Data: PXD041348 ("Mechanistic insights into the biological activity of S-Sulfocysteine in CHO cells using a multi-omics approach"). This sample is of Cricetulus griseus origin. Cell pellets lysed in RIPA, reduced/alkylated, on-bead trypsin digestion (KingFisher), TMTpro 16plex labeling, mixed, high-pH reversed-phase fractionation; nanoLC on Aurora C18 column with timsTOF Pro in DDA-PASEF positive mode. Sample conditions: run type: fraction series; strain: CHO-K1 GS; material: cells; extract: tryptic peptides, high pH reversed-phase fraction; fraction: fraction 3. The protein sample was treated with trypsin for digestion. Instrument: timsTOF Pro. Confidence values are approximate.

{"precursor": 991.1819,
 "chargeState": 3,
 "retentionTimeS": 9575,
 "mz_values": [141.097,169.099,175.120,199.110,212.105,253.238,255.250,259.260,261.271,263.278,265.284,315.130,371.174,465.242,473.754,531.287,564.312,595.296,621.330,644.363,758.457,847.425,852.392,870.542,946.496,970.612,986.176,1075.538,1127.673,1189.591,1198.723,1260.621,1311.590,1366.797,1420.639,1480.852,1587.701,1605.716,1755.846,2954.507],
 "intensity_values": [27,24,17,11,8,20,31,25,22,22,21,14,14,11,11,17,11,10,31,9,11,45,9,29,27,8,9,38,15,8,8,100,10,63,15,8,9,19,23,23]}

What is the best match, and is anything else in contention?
{"[+304.2071]-C[+57.0215]VGPEVENAC[+57.0215]ANPAAGTVILLENLR": "99%"}

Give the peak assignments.
  1260.62 b9
  1366.80 y13
  847.43 b5
  1075.54 b7
  621.33 b3
  870.54 y7
  946.50 b6
  1755.85 b14-H2O
  1605.72 b12
  175.12 y1
  531.29 y4
  1420.64 b10
  1127.67 y10
  315.13 internal ENA
  465.24 b1
  564.31 b2
  1587.70 b12-H2O
  644.36 y5
  1189.59 b8
  1198.72 y11
  1480.85 y14

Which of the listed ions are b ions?
b1, b2, b3, b5, b6, b7, b8, b9, b10 and b12.

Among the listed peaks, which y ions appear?
y1, y4, y5, y7, y10, y11, y13 and y14.

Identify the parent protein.
Phosphoglycerate kinase 1 (PGK1, P50310), residues 99 to 123 (shared; other genes: 2).

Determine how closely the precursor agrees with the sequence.
Error +0.4 ppm vs. calculated m/z 991.1815.